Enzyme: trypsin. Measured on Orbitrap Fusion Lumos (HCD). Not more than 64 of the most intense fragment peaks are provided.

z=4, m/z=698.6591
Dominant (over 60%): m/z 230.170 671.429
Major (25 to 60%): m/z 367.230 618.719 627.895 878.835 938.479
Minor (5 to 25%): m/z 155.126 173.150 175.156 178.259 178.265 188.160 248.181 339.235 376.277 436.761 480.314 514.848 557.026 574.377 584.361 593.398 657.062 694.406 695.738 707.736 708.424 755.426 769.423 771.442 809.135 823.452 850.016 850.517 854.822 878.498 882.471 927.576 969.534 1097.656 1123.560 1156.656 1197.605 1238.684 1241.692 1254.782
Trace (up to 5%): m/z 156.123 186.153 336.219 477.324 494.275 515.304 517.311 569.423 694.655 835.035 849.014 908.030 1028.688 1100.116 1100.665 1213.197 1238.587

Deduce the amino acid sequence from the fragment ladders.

Taking the precursor at m/z 698.6591 with its charge of 4+, we get a neutral mass of 2790.607 Da.

Starting from water plus a proton (19.018), the y series reads from the C-terminus:
y1 376.277: +357.259 = K(+229.16)
y2 477.324: +101.047 = T
y3 574.377: +97.053 = P
y4 671.429: +97.052 = P
y5 1028.688: +357.259 = K(+229.16)
y7 1254.782: +226.094 = a gap that fits E + P (order open)
What remains between the final y ion and the whole peptide (MH+)? 1536.83 = an unassigned stretch

b series (read from the N-terminus; start 1.007, a proton):
b1 367.230: +366.223 = H with the terminal +229.16
b2 480.314: +113.084 = L/I
b3 593.398: +113.084 = L/I
b4 708.424: +115.026 = D
b5 823.452: +115.028 = D
b6 938.479: +115.027 = D
b8 1123.560: +185.081 = a gap that fits A + N, or G + Q (order open)

Between the cleavages of b 1123.560 and y 1254.782, by the precursor mass: 414.28 = a gap that fits G + K(+229.16) (order open)

Sequence with mass gaps: (tmt)-HLLDDD{185.081}{414.28}{226.094}K(tmt)PPTK(tmt). Each L may be isoleucine.

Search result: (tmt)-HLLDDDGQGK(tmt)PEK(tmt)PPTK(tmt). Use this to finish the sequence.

The gap of 185.081 is GQ, calculated 185.080.
The gap of 414.28 is GK(tmt), calculated 414.279.
The gap of 226.094 is PE, calculated 226.095.
Calculated mass 2790.605 Da; observed 2790.607 Da.

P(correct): 99%
Explained peaks:
230.170 → cleaved tag
336.219 → y4++
339.235 → a1
367.230 → b1
376.277 → y1
477.324 → y2
480.314 → b2
514.848 → y5++
557.026 → y9+++
574.377 → y3
584.361 → int(K(tmt)PE)
593.398 → b3
618.719 → y11+++
627.895 → y7++
657.062 → y12+++
671.429 → y4
694.406 → precursor-NH3++++
694.655 → precursor-NH3++++ isotope
707.736 → b13+++
708.424 → b4
769.423 → b10++
771.442 → y15+++
809.135 → y16+++
823.452 → b5
835.035 → y9++
882.471 → b12++
927.576 → y11++
938.479 → b6
1028.688 → y5
1100.116 → y14++
1123.560 → b8
1156.656 → y15++
1213.197 → y16++
1254.782 → y7